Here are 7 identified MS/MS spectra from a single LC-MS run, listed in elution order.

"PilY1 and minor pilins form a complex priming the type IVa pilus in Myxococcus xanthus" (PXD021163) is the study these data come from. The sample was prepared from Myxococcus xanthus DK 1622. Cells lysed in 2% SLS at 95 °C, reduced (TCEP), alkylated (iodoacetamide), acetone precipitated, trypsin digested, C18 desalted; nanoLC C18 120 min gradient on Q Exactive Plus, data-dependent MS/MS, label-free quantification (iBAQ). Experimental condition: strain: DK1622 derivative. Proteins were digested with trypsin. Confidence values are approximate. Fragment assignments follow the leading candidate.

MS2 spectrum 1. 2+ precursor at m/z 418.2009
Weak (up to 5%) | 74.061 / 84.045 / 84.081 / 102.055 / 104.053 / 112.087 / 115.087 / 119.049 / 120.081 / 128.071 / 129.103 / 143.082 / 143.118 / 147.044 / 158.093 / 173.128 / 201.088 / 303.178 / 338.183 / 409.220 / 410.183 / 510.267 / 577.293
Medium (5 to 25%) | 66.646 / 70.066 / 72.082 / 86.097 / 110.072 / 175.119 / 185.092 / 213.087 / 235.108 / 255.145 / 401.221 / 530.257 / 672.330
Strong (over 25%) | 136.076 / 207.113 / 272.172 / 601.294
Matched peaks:
m/z 175.119: y1
m/z 272.172: y2
m/z 530.257: y4
m/z 601.294: y5
m/z 672.330: y6
m/z 235.108: b2
m/z 158.093: y1-NH3
m/z 255.145: y2-NH3
m/z 207.113: a2
m/z 115.087: int AA-CO
m/z 143.082: int AA
m/z 201.088: int AE
m/z 70.066: imm. P
m/z 84.045: imm. E-H2O
m/z 102.055: imm. E
m/z 112.087: imm. R-NH3
m/z 136.076: imm. Y
Peptide: YAAEEPR
Reliability: 99%
Monoisotopic mass: 834.3872 Da
Matched intensity: 75%
Backbone bonds with an ion: 5 of 6
Organism: Myxococcus xanthus
Observed mass: 834.387 Da

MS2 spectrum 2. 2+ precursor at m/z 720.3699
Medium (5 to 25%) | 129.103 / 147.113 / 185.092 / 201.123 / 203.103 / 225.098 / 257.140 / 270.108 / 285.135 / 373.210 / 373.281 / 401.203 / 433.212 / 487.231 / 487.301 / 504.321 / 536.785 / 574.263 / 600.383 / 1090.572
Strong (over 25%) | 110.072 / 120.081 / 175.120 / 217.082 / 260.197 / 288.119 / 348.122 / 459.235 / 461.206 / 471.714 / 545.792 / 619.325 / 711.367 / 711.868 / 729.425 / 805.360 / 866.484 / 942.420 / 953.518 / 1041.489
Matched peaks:
m/z 175.120: y1
m/z 487.301: y4
m/z 600.383: y5
m/z 729.425: y6
m/z 866.484: y7
m/z 953.518: y8
m/z 1090.572: y9
m/z 545.792: y9++
m/z 619.325: y10++
m/z 203.103: b2
m/z 487.231: b4
m/z 574.263: b5
m/z 536.785: y9-H2O++
m/z 185.092: b2-H2O
m/z 459.235: a4
m/z 711.367: p-H2O++
m/z 225.098: int HS
m/z 257.140: int FH-CO
m/z 285.135: int FH
m/z 110.072: imm. H
m/z 120.081: imm. F
m/z 711.868: p-H2O++ iso1
Peptide: TTFHSHEIQALR
Reliability: 90%
Monoisotopic mass: 1438.7317 Da
Matched intensity: 60%
Backbone bonds with an ion: 8 of 11
Organism: Myxococcus xanthus
Observed mass: 1438.725 Da
Likely interfering peptide: ATDIVHNC[Carbamidomethyl]GLGER, 2+, precursor 721.35. Ions: b3 288.119, b4 401.203, y7 805.360, y8 942.420, y9 1041.489

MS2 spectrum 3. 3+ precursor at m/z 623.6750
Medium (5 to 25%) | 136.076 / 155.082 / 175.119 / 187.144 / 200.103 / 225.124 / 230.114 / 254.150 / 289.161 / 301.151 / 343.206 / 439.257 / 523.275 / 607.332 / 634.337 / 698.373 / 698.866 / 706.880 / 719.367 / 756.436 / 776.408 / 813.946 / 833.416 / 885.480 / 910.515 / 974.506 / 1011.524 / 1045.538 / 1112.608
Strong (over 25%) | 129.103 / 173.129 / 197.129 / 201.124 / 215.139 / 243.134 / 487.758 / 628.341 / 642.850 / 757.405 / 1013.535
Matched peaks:
m/z 628.341: y6
m/z 756.436: y7
m/z 885.480: y8
m/z 1013.535: y9
m/z 1112.608: y10
m/z 607.332: y11++
m/z 642.850: y12++
m/z 706.880: y13++
m/z 813.946: y15++
m/z 243.134: b2
m/z 757.405: b7
m/z 634.337: y12-NH3++
m/z 698.373: y13-NH3++
m/z 225.124: b2-H2O
m/z 439.257: b4-H2O
m/z 215.139: a2
m/z 173.129: int TV-CO
m/z 200.103: int QA
m/z 201.124: int TV
m/z 230.114: int TQ
m/z 301.151: int TQA
Peptide: ELLTQATVQEKPASTRP
Reliability: 99%
Monoisotopic mass: 1868.0003 Da
Matched intensity: 68%
Backbone bonds with an ion: 9 of 16
Observed mass: 1868.003 Da

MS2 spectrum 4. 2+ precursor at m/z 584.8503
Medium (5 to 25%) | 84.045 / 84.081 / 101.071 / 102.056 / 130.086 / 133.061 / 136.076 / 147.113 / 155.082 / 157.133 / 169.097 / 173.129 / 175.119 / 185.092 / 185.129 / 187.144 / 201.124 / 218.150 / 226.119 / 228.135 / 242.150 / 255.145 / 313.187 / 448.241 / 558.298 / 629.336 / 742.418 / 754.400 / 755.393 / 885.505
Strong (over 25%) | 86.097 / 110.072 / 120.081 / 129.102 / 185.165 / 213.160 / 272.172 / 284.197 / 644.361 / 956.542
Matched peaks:
m/z 147.113: y1
m/z 218.150: y2
m/z 448.241: y4
m/z 644.361: y6
m/z 885.505: y8
m/z 956.542: y9
m/z 213.160: b2
m/z 284.197: b3
m/z 129.102: y1-H2O
m/z 130.086: y1-NH3
m/z 201.124: y2-NH3
m/z 755.393: y7-NH3
m/z 185.165: a2
m/z 157.133: int LA-CO
m/z 185.129: int LA
m/z 226.119: int QP
m/z 242.150: int LQ
m/z 313.187: int ALQ
m/z 84.045: imm. E-H2O
m/z 84.081: imm. K-NH3
m/z 86.097: imm. L/I
m/z 101.071: imm. Q
m/z 102.056: imm. E
Peptide: VLALQPVTEAK
Reliability: 99%
Monoisotopic mass: 1167.6863 Da
Matched intensity: 72%
Backbone bonds with an ion: 6 of 10
Organism: Myxococcus xanthus
Observed mass: 1167.686 Da

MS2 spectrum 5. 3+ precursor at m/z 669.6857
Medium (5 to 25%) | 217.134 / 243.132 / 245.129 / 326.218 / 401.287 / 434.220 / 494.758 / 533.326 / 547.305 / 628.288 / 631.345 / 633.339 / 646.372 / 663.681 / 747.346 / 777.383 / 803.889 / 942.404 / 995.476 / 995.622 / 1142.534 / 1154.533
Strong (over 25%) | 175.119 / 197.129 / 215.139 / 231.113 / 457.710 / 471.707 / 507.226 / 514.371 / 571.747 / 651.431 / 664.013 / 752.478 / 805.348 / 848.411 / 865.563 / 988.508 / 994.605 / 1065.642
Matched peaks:
m/z 175.119: y1
m/z 401.287: y3
m/z 514.371: y4
m/z 651.431: y5
m/z 326.218: y5++
m/z 752.478: y6
m/z 865.563: y7
m/z 994.605: y8
m/z 1065.642: y9
m/z 533.326: y9++
m/z 631.345: y16+++
m/z 805.348: b7
m/z 942.404: b8
m/z 471.707: b8++
m/z 507.226: b9++
m/z 571.747: b10++
m/z 628.288: b11++
m/z 747.346: b13++
m/z 803.889: b14++
m/z 663.681: p-H2O+++
m/z 664.013: p-NH3+++
m/z 197.129: int LT-H2O
m/z 215.139: int LT
m/z 243.132: int EL
Peptide: DADREAFHAELTHLLLR
Reliability: 99%
Monoisotopic mass: 2006.0334 Da
Matched intensity: 71%
Backbone bonds with an ion: 10 of 16
Organism: Myxococcus xanthus
Observed mass: 2006.035 Da

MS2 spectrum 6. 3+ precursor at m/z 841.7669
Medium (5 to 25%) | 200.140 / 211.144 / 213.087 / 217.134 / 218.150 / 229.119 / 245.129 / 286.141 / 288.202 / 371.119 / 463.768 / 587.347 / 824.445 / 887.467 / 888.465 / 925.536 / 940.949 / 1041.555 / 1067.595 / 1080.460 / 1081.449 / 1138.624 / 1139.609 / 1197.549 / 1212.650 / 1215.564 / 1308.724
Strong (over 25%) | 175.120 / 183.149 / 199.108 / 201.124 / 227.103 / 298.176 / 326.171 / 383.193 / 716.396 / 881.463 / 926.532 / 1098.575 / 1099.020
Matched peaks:
m/z 175.120: y1
m/z 288.202: y2
m/z 587.347: y5
m/z 716.396: y6
m/z 926.532: y8
m/z 463.768: y8++
m/z 1041.555: y9
m/z 1098.575: y10
m/z 1308.724: y12
m/z 881.463: y17++
m/z 229.119: b2
m/z 286.141: b3
m/z 1215.564: b12
m/z 1197.549: b12-H2O
m/z 201.124: a2
m/z 183.149: int PL-CO
m/z 199.108: int TP
m/z 211.144: int PL
m/z 213.087: int DP
m/z 326.171: int DPI
m/z 383.193: int PLGD
Peptide: DIGYIEAHGTGTPLGDPIEVEALR
Reliability: 90%
Monoisotopic mass: 2522.2653 Da
Matched intensity: 60%
Backbone bonds with an ion: 11 of 23
Organism: Myxococcus xanthus
Observed mass: 2522.279 Da

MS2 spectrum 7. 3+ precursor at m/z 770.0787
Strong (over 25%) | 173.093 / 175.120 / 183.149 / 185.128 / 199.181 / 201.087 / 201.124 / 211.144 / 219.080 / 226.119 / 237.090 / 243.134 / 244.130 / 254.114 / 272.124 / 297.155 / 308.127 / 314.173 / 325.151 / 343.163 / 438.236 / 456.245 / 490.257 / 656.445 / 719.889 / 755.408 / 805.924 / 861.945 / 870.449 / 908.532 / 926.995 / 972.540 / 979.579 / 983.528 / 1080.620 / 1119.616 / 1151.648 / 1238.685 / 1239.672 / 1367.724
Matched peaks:
m/z 175.120: y1
m/z 656.445: y6
m/z 908.532: y8
m/z 979.579: y9
m/z 1080.620: y10
m/z 1151.648: y11
m/z 1238.685: y12
m/z 1367.724: y13
m/z 719.889: y14++
m/z 755.408: y15++
m/z 805.924: y16++
m/z 926.995: y18++
m/z 983.528: y19++
m/z 201.087: b2
m/z 272.124: b3
m/z 343.163: b4
m/z 456.245: b5
m/z 870.449: b9
m/z 861.945: y17-NH3++
m/z 254.114: b3-H2O
m/z 325.151: b4-H2O
m/z 438.236: b5-H2O
m/z 173.093: a2
m/z 244.130: a3
m/z 185.128: int AL
m/z 243.134: int LE
Peptide: EAAALLETAAESATAHDAALLLR
Reliability: 99%
Monoisotopic mass: 2307.2070 Da
Matched intensity: 70%
Backbone bonds with an ion: 15 of 22
Organism: Myxococcus xanthus
Observed mass: 2307.214 Da